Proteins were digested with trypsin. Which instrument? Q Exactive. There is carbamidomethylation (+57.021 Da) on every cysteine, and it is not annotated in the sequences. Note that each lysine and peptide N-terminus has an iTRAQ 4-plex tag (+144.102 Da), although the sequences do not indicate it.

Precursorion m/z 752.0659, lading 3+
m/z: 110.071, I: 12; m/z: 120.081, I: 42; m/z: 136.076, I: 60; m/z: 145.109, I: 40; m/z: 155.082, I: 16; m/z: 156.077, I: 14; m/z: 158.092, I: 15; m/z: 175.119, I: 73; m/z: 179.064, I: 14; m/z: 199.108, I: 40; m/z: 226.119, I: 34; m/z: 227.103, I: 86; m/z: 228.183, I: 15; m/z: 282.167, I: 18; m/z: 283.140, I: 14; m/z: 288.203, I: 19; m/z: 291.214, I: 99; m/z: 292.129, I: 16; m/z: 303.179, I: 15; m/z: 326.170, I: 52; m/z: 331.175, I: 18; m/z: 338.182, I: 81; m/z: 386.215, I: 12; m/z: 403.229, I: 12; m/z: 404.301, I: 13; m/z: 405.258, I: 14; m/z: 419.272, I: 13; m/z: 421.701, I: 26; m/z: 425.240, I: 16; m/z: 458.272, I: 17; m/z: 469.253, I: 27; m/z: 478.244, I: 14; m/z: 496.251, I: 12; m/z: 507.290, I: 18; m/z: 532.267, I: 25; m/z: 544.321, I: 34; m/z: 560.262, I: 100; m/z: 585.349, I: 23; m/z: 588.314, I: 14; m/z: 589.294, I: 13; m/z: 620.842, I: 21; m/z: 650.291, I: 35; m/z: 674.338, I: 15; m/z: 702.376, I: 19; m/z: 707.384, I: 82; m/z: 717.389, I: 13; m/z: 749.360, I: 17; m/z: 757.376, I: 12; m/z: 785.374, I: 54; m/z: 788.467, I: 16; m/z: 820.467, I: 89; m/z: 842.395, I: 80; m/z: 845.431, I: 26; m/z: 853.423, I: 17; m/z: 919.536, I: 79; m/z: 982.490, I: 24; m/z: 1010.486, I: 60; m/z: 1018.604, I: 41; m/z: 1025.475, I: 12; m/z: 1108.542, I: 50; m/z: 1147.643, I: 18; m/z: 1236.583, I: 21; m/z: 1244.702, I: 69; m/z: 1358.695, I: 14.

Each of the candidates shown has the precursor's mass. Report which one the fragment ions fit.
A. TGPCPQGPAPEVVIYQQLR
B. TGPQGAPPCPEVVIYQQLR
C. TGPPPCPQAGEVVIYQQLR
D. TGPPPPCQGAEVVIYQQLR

Option A. Matched b and y ions per candidate: 15 for A, 12 for B, 11 for C and 11 for D.

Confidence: 99%
Fragment matches:
  136.076 Y immonium
  145.109 tag ion
  155.082 internal-GP
  158.092 y1-NH3
  175.119 y1
  199.108 internal-PE-CO
  226.119 internal-PQ
  227.103 internal-PE
  283.140 internal-PQG
  288.203 y2
  292.129 internal-YQ
  303.179 b2
  326.170 internal-PEV
  425.240 internal-PEVV
  532.267 a4
  544.321 y4
  560.262 b4
  707.384 y5
  757.376 a6
  785.374 b6
  820.467 y6
  842.395 b7
  919.536 y7
  982.490 a9
  1010.486 b9
  1018.604 y8
  1147.643 y9
  1236.583 b11
  1244.702 y10